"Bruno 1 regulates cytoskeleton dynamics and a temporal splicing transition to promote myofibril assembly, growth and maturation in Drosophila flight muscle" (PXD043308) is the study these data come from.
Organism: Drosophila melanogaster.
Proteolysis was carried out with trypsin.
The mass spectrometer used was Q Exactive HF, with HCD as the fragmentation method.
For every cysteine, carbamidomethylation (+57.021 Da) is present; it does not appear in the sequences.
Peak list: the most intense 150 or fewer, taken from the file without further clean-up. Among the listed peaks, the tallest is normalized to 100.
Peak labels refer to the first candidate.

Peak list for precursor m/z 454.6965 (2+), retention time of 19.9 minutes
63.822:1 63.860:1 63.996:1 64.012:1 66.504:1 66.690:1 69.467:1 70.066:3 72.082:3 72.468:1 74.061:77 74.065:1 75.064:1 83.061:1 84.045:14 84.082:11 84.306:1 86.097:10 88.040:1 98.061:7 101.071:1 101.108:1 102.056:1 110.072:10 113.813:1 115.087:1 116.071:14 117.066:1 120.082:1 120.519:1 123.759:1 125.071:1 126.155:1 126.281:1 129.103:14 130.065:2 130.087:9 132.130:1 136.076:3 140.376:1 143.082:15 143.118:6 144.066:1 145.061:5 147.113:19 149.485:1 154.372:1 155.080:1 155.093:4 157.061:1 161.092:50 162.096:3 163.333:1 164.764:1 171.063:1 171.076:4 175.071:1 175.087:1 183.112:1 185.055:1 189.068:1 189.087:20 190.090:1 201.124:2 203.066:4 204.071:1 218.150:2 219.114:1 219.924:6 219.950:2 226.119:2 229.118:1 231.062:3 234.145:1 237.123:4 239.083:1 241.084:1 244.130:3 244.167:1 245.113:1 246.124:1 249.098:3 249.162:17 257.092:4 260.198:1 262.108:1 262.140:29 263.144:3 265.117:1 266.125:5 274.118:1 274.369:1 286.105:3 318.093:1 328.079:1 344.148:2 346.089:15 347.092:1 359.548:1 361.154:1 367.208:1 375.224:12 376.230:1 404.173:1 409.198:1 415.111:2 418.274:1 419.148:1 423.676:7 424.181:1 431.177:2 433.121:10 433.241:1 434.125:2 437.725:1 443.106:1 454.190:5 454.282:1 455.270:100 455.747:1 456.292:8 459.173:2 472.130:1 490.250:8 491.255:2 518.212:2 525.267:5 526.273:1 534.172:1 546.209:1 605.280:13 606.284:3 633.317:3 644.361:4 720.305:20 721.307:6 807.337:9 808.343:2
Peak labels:
  147.113 y1 +K
  262.140 y2 +D
  375.224 y3 +I
  490.250 y4 +D
  605.280 y5 +D
  720.305 y6 +D
  807.337 y7 +S
  404.173 y7(2+)
  189.087 b2 +TS
  534.172 b5 +DDD
  129.103 y1-18
  130.087 y1-17
  244.130 y2-18
  245.113 y2-17
  171.076 b2-18
  286.105 b3-18
  74.061 a1
  161.092 a2
  175.071 int SD-28
  185.055 int SD-18
  201.124 int DI-28
  203.066 int SD
  229.118 int DI
  231.062 int DD
  318.093 int SDD
  344.148 int DDI
  346.089 int DDD
  433.121 int SDDD
  459.173 int DDDI
  84.082 imm. K-17
  86.097 imm. L/I
  88.040 imm. D
  101.108 imm. K
  75.064 a1 13C
  162.096 a2 13C
  190.090 b2 13C
  204.071 int SD 13C
  263.144 y2 13C
  347.092 int DDD 13C
  376.230 y3 13C
  434.125 int SDDD 13C
  491.255 y4 13C
  606.284 y5 13C
  721.307 y6 13C
  808.343 y7 13C
Match: TSDDDIDK [almost certain, 99%]
Modifications: none
Elemental formula: C35H57N9O19
Matched intensity: 55%
Source protein: Hulk, isoform F (hlk, E1JGY6)
Protein positions: 862-869
Taxon: Drosophila melanogaster
Precursor neutral mass: 907.378 Da
Residues the ladder does not order: none